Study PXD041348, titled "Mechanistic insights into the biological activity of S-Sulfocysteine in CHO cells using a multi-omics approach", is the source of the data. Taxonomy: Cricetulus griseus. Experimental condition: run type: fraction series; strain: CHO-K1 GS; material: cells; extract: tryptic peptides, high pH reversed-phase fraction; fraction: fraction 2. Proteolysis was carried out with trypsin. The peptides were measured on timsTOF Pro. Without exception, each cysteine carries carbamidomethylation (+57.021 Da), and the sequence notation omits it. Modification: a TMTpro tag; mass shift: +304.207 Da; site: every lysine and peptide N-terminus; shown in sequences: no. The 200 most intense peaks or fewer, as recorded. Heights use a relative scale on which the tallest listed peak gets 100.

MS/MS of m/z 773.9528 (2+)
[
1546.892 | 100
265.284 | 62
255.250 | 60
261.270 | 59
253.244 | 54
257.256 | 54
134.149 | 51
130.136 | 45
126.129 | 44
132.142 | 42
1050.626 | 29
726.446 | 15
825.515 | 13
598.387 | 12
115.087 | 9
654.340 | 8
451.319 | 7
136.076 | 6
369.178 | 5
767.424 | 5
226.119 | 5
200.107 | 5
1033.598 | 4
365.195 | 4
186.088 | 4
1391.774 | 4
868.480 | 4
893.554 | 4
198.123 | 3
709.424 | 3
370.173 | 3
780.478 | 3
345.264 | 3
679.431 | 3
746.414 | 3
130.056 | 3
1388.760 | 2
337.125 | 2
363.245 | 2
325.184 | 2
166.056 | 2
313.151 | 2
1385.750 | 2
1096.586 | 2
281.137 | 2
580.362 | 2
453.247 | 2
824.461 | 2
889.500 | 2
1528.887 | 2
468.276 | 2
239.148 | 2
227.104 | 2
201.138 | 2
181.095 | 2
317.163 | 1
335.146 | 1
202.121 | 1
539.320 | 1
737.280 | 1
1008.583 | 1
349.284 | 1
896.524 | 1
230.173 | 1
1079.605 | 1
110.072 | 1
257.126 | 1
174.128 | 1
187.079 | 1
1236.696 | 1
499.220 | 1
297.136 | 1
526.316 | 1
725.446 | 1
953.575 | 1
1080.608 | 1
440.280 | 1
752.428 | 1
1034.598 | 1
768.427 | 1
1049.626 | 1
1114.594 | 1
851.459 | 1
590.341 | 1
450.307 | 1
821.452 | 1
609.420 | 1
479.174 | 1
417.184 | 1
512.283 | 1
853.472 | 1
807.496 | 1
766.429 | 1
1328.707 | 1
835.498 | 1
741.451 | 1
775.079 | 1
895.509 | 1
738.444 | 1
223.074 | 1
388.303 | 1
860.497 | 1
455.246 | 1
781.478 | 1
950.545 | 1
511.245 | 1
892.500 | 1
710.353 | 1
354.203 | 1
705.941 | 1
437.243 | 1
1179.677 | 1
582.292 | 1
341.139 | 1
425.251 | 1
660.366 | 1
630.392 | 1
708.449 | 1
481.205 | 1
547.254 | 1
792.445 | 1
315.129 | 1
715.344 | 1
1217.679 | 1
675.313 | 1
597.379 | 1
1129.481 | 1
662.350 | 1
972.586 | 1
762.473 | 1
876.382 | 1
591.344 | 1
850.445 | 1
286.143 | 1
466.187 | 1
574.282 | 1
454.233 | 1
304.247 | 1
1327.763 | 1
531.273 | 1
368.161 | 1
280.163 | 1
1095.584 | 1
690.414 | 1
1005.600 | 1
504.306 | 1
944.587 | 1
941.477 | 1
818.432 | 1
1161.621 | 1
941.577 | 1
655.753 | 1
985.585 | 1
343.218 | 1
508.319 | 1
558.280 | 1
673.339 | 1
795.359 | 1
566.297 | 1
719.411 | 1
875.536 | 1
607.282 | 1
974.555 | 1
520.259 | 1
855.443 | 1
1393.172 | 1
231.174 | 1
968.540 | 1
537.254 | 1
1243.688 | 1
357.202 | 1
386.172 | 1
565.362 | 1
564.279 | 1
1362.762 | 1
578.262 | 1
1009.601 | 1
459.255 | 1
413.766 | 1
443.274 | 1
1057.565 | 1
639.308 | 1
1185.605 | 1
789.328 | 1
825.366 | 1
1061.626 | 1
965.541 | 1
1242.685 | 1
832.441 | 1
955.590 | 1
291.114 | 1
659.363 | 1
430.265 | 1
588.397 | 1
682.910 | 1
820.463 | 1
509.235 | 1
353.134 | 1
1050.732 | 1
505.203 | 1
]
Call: YADLTVEK
Confidence: probable
Monoisotopic mass: 1545.8900 Da; Bond coverage: 7 of 7; Neutral mass: 1545.891 Da
Matched peaks: {"126.129": "reporter", "130.136": "reporter", "132.142": "reporter", "134.149": "reporter", "136.076": "immonium Y", "440.280": "a1", "451.319": "y1", "468.276": "b1", "539.320": "b2", "580.362": "y2", "654.340": "b3", "679.431": "y3", "762.473": "y4-18", "767.424": "b4", "768.427": "b4 iso1", "780.478": "y4", "781.478": "y4 iso1", "868.480": "b5", "893.554": "y5", "1008.583": "y6", "1061.626": "y7-18", "1096.586": "b7", "1546.892": "prec"}